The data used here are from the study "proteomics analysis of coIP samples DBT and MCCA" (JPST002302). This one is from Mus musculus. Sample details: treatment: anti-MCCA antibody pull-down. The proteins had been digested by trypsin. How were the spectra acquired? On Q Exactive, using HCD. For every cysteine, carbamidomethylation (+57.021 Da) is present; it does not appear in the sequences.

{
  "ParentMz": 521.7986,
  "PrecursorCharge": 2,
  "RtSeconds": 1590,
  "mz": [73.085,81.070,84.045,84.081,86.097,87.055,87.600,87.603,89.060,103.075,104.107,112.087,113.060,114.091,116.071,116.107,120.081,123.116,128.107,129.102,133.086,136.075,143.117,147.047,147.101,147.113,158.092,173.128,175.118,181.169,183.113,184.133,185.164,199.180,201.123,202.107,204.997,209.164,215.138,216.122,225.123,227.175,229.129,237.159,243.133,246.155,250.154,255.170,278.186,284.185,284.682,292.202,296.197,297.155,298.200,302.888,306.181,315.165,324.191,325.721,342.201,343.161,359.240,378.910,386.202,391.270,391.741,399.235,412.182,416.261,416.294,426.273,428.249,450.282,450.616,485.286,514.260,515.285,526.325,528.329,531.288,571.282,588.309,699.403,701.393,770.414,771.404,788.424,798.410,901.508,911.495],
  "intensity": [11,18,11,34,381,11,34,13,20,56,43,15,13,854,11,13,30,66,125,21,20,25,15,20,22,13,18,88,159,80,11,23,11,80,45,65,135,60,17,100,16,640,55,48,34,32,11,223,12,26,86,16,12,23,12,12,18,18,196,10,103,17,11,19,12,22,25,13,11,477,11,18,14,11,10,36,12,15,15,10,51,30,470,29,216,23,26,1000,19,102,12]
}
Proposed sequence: (ac)-VLSIGDGIAR
Posterior probability: 85%
PTMs: acetylation on the N-terminus
Elemental formula: C45H79N13O15
Calculated mass: 1041.5819 Da
Error: +0.8 ppm
Bond coverage: 9 of 9
Precursor neutral mass: 1041.583 Da
Order taken from the database: none
Peak assignments:
- Imm-L/I, 86.097
- Imm-R-NH3, 112.087
- a1, 114.091
- y1-NH3, 158.092
- internal LS-CO, 173.128
- y1, 175.118
- internal LS-H2O, 183.113
- internal LS, 201.123
- a2, 227.175
- y2-NH3, 229.129
- b2-H2O, 237.159
- y2, 246.155
- b2, 255.170
- b3-H2O, 324.191
- b3, 342.201
- internal IGDG, 343.161
- y3, 359.240
- y8-NH3++, 386.202
- y4-NH3, 399.235
- y4, 416.261
- y5-NH3, 514.260
- y5, 531.288
- y6-NH3, 571.282
- y6, 588.309
- y7, 701.393
- y8-H2O, 770.414
- y8-NH3, 771.404
- y8, 788.424
- y9, 901.508